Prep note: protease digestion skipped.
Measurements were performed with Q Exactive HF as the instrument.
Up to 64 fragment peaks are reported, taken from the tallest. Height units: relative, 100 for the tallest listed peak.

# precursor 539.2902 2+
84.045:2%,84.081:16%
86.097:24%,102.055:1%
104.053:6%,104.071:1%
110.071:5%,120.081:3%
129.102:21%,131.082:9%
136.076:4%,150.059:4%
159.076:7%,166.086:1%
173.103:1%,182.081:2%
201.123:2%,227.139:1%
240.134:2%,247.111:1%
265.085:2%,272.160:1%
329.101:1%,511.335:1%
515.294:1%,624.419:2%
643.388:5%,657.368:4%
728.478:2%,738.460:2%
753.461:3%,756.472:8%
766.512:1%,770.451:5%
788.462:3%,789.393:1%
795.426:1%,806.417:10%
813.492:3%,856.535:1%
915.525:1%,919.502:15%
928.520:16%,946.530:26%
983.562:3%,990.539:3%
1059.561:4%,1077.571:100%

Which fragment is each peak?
[(84.08, "Imm-K-NH3"), (86.10, "Imm-L/I"), (104.05, "Imm-M"), (131.08, "a2"), (150.06, "y1"), (159.08, "b2"), (265.09, "y2"), (272.16, "b3"), (515.29, "b5"), (643.39, "b6"), (728.48, "a7"), (738.46, "b7-H2O"), (756.47, "b7"), (789.39, "y7-NH3"), (806.42, "y7"), (813.49, "b8"), (919.50, "y8"), (928.52, "b9"), (990.54, "y9"), (1077.57, "precursor")]

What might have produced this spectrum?
SAISRKLGDM
Conf.: firm

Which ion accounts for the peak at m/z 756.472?
The signal at m/z 756.472 corresponds to b7, namely the first 7 residues (SAISRKL), charge 1+.

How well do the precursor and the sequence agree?
By calculation the m/z is 539.2897, which means an error of +0.9 ppm.